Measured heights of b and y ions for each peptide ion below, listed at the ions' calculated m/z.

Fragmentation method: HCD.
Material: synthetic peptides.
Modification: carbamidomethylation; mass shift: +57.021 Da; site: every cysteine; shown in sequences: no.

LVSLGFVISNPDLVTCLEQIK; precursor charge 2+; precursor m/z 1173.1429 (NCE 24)
147.113  2 <y1>
213.160  3 <b2>
260.197  4 <y2>
300.192  4 <b3>
388.255  5 <y3>
413.276  2 <b4>
470.297  5 <b5>
517.298  7 <y4>
617.366  25 <b6>
630.382  4 <y5>
716.434  31 <b7>
790.413  8 <y6>
815.429  2 <y14^2>
829.518  16 <b8>
864.964  1 <y15^2>
891.460  26 <y7>
916.550  8 <b9>
938.498  2 <y16^2>
967.009  3 <y17^2>
990.529  10 <y8>
1023.551  6 <y18^2>
1030.593  12 <b10>
1067.067  11 <y19^2>
1103.613  5 <y9>
1315.693  100 <y11>
1355.757  2 <b13>
1429.736  34 <y12>
1454.825  4 <b14>
1516.768  65 <y13>
1629.852  43 <y14>
1728.920  15 <y15>
1875.988  3 <y16>
1933.010  4 <y17>

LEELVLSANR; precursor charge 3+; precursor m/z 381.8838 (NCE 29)
175.119  42 <y1>
243.134  24 <b2>
330.195  7 <y6^2>
372.177  5 <b3>
386.737  18 <y7^2>
451.259  6 <y8^2>
515.780  27 <y9^2>
659.383  100 <y6>
772.468  45 <y7>

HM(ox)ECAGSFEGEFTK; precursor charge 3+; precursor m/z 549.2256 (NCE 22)
147.113  6 <y1>
287.591  22 <b4^2>
323.110  21 <b5^2>
351.620  22 <b6^2>
395.136  25 <b7^2>
429.206  50 <y7^2>
472.722  11 <y8^2>
574.175  8 <b4>
581.293  100 <y5>
645.212  24 <b5>
702.233  42 <b6>
710.336  100 <y6>
789.265  54 <b7>
857.404  46 <y7>
936.334  19 <b8>
944.436  8 <y8>
1001.457  25 <y9>